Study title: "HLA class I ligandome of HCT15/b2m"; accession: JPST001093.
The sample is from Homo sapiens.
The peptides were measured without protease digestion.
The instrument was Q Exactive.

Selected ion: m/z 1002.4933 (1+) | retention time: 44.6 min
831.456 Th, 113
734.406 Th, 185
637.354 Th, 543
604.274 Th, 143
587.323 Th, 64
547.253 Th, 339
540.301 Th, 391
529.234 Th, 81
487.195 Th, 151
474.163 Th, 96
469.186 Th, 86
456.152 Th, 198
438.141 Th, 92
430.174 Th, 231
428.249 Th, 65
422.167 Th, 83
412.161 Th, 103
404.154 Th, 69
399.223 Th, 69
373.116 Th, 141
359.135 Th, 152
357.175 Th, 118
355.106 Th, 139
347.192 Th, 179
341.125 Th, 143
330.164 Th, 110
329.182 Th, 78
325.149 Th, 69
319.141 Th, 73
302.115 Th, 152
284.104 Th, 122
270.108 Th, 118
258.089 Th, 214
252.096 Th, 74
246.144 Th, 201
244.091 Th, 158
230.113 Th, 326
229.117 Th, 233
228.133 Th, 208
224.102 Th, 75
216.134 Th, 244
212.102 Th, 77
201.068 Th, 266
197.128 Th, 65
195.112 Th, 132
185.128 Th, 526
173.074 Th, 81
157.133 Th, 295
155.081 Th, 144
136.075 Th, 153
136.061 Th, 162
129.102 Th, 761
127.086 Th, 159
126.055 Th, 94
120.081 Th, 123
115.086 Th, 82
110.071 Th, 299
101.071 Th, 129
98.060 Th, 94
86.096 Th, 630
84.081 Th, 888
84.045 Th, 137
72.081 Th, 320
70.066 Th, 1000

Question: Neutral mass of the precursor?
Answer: The m/z less the proton mass (1.00728), all multiplied by 1, is 1001.486 Da.

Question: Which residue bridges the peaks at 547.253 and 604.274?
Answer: Difference 57.021, in line with glycine (G) (residue mass 57.021).

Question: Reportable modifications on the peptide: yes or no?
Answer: No modifications to list.

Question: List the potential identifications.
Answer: ALVDGPCTQV
Assignment confidence: 99%

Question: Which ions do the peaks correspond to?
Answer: 70.066 (immonium P) | 86.096 (immonium L/I) | 185.128 (b2) | 547.253 (y5) | 72.081 (immonium V) | 157.133 (a2) | 430.174 (PCTQ internal) | 258.089 (GPC internal) | 228.133 (y2-H2O) | 246.144 (y2) | 347.192 (y3) | 302.115 (PCT internal) | 359.135 (GPCT internal) | 604.274 (y6) | 373.116 (DGPC internal) | 84.045 (immonium Q-NH3) | 101.071 (immonium Q) | 284.104 (PCT-H2O internal) | 270.108 (DGP internal) | 329.182 (y3-H2O) | 399.223 (b4)

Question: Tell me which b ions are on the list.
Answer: b2 and b4.